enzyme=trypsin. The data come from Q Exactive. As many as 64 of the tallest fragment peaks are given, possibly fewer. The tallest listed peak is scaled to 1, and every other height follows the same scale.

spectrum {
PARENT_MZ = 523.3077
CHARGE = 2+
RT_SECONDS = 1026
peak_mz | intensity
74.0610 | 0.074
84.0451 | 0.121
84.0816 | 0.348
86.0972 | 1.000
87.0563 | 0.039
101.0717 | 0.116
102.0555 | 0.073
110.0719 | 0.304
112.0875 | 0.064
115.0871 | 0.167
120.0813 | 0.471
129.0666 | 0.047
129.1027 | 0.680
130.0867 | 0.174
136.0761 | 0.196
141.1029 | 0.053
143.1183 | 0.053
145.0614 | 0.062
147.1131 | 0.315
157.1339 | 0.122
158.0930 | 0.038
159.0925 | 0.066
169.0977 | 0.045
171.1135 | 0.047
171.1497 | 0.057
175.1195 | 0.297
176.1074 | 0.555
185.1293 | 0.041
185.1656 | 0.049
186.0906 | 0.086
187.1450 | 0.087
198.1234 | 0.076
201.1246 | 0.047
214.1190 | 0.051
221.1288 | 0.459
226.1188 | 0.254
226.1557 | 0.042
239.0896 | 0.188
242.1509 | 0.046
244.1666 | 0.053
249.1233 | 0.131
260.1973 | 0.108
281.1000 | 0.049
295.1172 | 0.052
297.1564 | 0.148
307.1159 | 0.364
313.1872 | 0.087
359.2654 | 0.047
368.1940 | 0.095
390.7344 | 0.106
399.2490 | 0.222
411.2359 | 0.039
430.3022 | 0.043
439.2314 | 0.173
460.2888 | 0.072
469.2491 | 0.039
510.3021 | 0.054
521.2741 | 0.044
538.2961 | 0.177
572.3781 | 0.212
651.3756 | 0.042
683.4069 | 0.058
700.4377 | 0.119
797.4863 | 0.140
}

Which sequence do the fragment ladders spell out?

The precursor is at m/z 523.3077, its charge is 2+, and its neutral mass is 1044.601 Da.

In the y series, reading runs from the C-terminus and begins at water plus a proton (19.018):
y1 147.1131: +128.0953 = K
y2 260.1973: +113.0842 = L/I
y3 359.2654: +99.0681 = V
y4 430.3022: +71.0368 = A
y6 572.3781: +142.0759 = a gap consistent with A + A
y7 700.4377: +128.0596 = Q
y8 797.4863: +97.0486 = P
The gap from the last y ion to the whole peptide (MH+) is 248.12, which corresponds to a gap that may be F + T (this step gives no order)

Together the steps give <gap 248.12>PQ<gap 142.0759>AVLK, with each open stretch written as its mass. I and L are not distinguished.

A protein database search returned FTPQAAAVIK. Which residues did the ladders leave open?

248.12 Da is FT, whose residues add up to 248.116.
142.0759 Da is AA, whose residues add up to 142.074.
Calculated mass 1044.597 Da; observed 1044.601 Da.

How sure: 0.99
Assigned peaks: 74.0610 is imm T, 84.0451 is imm Q-NH3, 84.0816 is imm K-NH3, 86.0972 is imm L/I, 101.0717 is imm Q, 120.0813 is imm F, 129.1027 is y1-H2O, 130.0867 is y1-NH3, 147.1131 is y1, 214.1190 is internal AAA, 221.1288 is a2, 242.1509 is internal AAV, 249.1233 is b2, 260.1973 is y2, 297.1564 is internal PQA, 313.1872 is internal AAAV, 359.2654 is y3, 368.1940 is internal PQAA, 390.7344 is y8-NH3++, 399.2490 is y8++, 430.3022 is y4, 439.2314 is internal PQAAA, 538.2961 is internal PQAAAV, 572.3781 is y6, 683.4069 is y7-NH3, 700.4377 is y7, 797.4863 is y8